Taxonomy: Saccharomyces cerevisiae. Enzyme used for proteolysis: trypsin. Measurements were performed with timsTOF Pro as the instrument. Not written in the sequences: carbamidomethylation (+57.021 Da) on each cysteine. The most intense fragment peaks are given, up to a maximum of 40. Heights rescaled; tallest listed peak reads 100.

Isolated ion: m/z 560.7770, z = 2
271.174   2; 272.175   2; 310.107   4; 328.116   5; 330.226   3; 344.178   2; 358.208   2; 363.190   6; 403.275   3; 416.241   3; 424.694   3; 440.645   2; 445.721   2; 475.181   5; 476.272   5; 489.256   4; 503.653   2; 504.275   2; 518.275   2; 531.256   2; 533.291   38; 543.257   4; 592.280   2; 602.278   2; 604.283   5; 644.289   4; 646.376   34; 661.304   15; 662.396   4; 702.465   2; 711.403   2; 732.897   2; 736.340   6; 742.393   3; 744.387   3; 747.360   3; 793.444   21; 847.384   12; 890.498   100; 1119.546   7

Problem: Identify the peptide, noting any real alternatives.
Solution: DDPFLGITDK
Posterior probability: 0.99

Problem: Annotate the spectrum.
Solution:
- 363.190: y3
- 476.272: y4
- 533.291: y5
- 646.376: y6
- 793.444: y7
- 890.498: y8
- 328.116: b3
- 475.181: b4
- 310.107: b3-H2O

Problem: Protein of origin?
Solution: Chromo domain-containing protein 1 (CHD1, P32657), residues 1200 to 1209.

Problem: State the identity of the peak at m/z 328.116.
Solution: Identity of m/z 328.116: b3 - the first 3 residues (DDP), charge 1+.

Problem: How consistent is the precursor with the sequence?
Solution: A theoretical m/z of 560.7797 puts the error at -4.8 ppm.